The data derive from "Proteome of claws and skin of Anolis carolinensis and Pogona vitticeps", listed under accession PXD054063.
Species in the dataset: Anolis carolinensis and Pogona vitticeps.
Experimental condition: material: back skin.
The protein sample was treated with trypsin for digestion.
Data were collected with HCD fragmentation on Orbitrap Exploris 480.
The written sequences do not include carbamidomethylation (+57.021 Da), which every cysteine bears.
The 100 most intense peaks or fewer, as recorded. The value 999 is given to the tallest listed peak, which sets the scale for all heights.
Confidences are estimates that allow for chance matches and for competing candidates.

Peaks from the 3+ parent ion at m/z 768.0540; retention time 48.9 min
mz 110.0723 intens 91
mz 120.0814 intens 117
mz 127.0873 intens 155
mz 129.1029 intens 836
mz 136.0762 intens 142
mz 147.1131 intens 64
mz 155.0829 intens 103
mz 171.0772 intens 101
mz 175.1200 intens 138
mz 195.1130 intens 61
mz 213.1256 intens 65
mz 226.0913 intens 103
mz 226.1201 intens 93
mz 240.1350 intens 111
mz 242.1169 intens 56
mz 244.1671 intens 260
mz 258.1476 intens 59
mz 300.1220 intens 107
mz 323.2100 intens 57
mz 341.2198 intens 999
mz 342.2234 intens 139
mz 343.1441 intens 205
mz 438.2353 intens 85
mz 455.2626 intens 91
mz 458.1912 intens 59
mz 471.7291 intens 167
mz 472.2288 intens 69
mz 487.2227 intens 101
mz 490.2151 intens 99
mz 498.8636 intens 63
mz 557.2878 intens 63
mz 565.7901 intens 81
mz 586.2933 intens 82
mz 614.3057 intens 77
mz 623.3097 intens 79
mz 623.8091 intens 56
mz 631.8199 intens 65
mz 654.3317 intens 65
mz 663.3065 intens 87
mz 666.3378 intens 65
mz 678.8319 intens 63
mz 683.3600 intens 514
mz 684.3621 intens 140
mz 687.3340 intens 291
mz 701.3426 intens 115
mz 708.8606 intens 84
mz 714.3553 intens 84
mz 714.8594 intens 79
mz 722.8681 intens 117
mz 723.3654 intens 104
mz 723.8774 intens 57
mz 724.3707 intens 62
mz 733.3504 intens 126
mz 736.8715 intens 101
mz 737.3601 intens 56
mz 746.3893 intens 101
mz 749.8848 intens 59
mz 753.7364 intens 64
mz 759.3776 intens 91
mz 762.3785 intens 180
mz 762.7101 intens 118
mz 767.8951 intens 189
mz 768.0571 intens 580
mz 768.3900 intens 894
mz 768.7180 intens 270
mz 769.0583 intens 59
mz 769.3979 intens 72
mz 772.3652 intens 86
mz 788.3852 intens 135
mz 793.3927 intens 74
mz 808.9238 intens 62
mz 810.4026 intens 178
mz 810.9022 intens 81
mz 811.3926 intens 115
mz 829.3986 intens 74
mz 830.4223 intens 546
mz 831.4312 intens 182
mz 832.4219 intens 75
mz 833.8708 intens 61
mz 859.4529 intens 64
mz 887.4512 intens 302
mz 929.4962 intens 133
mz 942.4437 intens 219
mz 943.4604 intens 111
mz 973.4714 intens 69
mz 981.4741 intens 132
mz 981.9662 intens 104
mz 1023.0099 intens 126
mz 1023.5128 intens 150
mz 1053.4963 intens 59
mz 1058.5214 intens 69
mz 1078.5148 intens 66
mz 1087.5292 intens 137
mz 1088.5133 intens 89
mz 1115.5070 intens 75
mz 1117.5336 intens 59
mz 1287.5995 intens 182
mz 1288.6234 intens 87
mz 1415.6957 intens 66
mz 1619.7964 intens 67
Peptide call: KEGGDTVTVKDDQVFPMNPPK
Reliability: confident
Not ruled out: none close
Modifications: none | Chemical formula: C100H160N26O34S | Monoisotopic mass: 2301.1311 Da | Precursor mass error: +3.9 ppm | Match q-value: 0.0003 | Stretches of unproven order: G3-D5, T6-V7
Assigned peaks: 341.2198 = y3; 768.3900 = precursor+++ isotope; 129.1029 = y1-H2O; 768.0571 = precursor+++; 830.4223 = y7; 683.3600 = y6; 887.4512 = b9; 687.3340 = b7; 768.7180 = precursor+++ 2nd isotope; 244.1671 = y2; 343.1441 = internal PMN; 831.4312 = y7 isotope; 1287.5995 = y11; 762.3785 = precursor-NH3+++; 810.4026 = b15++; 1023.5128 = y19++ isotope; 684.3621 = y6 isotope; 342.2234 = y3 isotope; 1087.5292 = y20++; 788.3852 = b8; 929.4962 = y8; 981.4741 = b18++; 1023.0099 = y19++; 762.7101 = precursor-NH3+++ isotope; 120.0814 = Imm-F; 240.1350 = b2-H2O; 736.8715 = b14++; 487.2227 = b5; 490.2151 = internal FPMN; 455.2626 = y4; 438.2353 = y4-NH3; 586.2933 = y5; 565.7901 = b11++; 810.9022 = b15++ isotope; 623.3097 = b12++; 614.3057 = b12-H2O++; 1619.7964 = b15; 1078.5148 = b20++; 1415.6957 = y12; 666.3378 = y6-NH3; 859.4529 = a9; 147.1131 = y1; 557.2878 = b11-NH3++; 678.8319 = b13-NH3++; 195.1130 = internal PP; 769.0583 = precursor+++ 3rd isotope; 458.1912 = internal DDQV; 258.1476 = b2; 323.2100 = y3-H2O; 623.8091 = b12++ isotope